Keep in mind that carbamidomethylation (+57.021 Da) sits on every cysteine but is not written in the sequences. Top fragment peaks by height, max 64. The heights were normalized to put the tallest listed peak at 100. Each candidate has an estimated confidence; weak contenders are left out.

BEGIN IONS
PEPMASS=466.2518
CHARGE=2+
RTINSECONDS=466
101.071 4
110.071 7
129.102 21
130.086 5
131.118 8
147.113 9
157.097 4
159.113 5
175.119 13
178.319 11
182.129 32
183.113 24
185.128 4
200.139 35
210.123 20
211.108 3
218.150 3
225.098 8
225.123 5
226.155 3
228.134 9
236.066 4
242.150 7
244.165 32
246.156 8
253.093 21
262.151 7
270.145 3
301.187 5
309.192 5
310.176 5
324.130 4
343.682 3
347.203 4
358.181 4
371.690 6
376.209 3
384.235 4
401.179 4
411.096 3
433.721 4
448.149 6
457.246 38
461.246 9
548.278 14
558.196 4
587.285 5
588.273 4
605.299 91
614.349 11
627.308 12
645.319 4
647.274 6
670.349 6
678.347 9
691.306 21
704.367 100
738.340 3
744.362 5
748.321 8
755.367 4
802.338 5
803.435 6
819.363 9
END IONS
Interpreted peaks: y1 (175.119), y3 (347.203), y4 (461.246), y5 (548.278), y6 (605.299), y7 (704.367), y8 (803.435), b2 (228.134), y6-H2O (587.285), y6-NH3 (588.273), y7-H2O++ (343.682), b2-H2O (210.123), b2-NH3 (211.108), b3-H2O (309.192), b3-NH3 (310.176), a1 (101.071), a2 (200.139), precursor-H2O++ (457.246), int. VG-CO (129.102), int. VG (157.097)
Proposed sequence: QVVGSNATR
Match confidence: 99%
Molecular formula: C37H66N14O14 | Theoretical neutral mass: 930.4883 Da | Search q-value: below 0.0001 | Order taken from the database: A7-T8

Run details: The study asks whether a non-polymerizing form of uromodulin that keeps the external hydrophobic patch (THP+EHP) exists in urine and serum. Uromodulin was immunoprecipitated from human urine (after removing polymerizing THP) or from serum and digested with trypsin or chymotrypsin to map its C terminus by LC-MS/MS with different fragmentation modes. Recorded for this sample: organism: Homo sapiens; method: Orbitrap Fusion Lumos, trypsin digest, EThcD. Cleaved with trypsin. These are HCD spectra.